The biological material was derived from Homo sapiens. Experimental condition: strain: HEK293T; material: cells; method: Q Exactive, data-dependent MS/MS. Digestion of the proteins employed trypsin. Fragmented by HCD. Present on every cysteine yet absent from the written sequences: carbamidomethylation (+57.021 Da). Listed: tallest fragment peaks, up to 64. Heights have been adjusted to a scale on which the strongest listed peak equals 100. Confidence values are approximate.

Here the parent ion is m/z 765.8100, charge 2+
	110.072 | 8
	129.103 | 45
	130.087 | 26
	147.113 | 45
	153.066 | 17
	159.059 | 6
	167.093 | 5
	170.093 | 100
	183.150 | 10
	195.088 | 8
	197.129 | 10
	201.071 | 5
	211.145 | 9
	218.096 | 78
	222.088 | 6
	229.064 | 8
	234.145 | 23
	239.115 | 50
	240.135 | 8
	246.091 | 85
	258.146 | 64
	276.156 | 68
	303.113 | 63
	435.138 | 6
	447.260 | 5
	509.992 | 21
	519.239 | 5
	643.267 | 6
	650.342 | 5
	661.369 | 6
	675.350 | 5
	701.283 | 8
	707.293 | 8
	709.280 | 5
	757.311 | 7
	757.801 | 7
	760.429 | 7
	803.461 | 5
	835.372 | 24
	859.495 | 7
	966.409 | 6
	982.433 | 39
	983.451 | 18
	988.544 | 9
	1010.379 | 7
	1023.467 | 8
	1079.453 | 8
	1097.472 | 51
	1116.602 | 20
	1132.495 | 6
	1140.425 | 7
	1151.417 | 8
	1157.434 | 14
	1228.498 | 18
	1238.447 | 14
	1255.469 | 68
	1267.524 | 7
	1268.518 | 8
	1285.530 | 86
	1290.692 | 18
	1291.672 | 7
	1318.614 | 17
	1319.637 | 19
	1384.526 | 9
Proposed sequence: NMGMDFCRQDEK (prob. 0.99)
Modified residues: only the fixed ones | Molecular formula: C60H95N19O22S3 | Monoisotopic mass: 1529.6061 Da | Precursor mass error: -0.4 ppm | Backbone bonds with an ion: 10 of 11 | Protein match: Procollagen-lysine,2-oxoglutarate 5-dioxygenase 2 (PLOD2, O00469) | Protein's organism: Homo sapiens
Labelled peaks: y1+ 147.11 | y2+ 276.16 | y4+ 519.24 | y5+ 675.35 | y6+ 835.37 | y7+ 982.43 | y8+ 1097.47 | y9+ 1228.50 | y10+ 1285.53 | y10++ 643.27 | b2+ 246.09 | b3+ 303.11 | b9+ 1140.43 | b10+ 1255.47 | b11+ 1384.53 | y1-H2O+ 129.10 | y1-NH3+ 130.09 | y2-H2O+ 258.15 | y8-H2O+ 1079.45 | y10-H2O+ 1267.52 | y10-NH3+ 1268.52 | b2-NH3+ 229.06 | b10-NH3+ 1238.45 | a2+ 218.10 | prec-NH3++ 757.31 | int(MGMD) 435.14